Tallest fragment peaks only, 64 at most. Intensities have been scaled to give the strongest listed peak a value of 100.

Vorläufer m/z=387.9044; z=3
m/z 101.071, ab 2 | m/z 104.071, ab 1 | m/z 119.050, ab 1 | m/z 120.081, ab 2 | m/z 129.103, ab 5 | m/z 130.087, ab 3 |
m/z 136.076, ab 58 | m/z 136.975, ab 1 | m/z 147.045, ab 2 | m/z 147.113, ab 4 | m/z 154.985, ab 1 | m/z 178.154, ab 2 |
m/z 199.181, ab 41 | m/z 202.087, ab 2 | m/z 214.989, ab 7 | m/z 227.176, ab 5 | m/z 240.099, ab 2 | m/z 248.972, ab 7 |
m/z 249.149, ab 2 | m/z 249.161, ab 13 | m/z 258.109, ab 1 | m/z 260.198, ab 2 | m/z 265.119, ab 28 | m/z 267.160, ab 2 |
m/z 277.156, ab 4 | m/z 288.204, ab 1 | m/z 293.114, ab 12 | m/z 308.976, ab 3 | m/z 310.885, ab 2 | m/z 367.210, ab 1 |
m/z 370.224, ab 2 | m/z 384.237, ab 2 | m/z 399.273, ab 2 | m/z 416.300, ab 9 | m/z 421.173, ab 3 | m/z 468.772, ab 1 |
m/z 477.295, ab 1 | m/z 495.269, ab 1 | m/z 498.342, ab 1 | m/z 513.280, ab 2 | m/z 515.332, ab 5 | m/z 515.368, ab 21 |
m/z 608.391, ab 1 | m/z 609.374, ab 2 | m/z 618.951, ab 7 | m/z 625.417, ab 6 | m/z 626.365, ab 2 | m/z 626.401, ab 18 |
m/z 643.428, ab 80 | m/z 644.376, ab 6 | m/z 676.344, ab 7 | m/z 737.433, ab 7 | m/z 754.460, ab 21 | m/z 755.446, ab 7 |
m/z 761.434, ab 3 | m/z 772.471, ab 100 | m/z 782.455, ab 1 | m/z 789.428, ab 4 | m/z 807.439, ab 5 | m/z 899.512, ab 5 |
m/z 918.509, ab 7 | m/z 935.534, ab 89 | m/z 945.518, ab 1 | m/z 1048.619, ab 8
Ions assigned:
147.113  y1 +K
260.198  y2 +L
416.300  y3 +R
515.368  y4 +V
643.428  y5 +Q
772.471  y6 +E
935.534  y7 +Y
1048.619  y8 +I
227.176  b2 +LI
129.103  y1-H2O
130.087  y1-NH3
399.273  y3-NH3
498.342  y4-NH3
626.401  y5-NH3
754.460  y6-H2O
755.446  y6-NH3
918.509  y7-NH3
199.181  a2
240.099  int. EQ-H2O
249.161  int. IY-CO
258.109  int. EQ
265.119  int. YE-CO
277.156  int. IY
293.114  int. YE
384.237  int. QVR
421.173  int. YEQ
513.280  int. EQVR
101.071  Q immonium
136.076  Y immonium
First choice: LIYEQVRLK [99%]
Theoretical neutral mass: 1160.6917 Da
Precursor mass error: -0.3 ppm
Matched intensity: 84%
Cleavages seen: 8 of 8
Protein's organism: Homo sapiens
Neutral mass: 1160.691 Da
Residues the ladder does not order: none

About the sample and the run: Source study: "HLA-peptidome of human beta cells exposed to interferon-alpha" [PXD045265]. Species of origin: Homo sapiens. Immunopeptidomics of the human ECN90 beta-cell line, resting or exposed to interferon-alpha, to see how the cytokine changes the HLA class I peptide repertoire. Only interferon-alpha-treated runs are present in this subset, with biological replicates split into odd and even HPLC fractions. Recorded for this sample: strain: ECN90 beta-cell line; material: pancreatic beta cells; treatment: interferon-alpha; fraction: even HPLC fractions pool. Data were acquired on peptides that had not been treated with a protease. The instrument used was Q Exactive HF.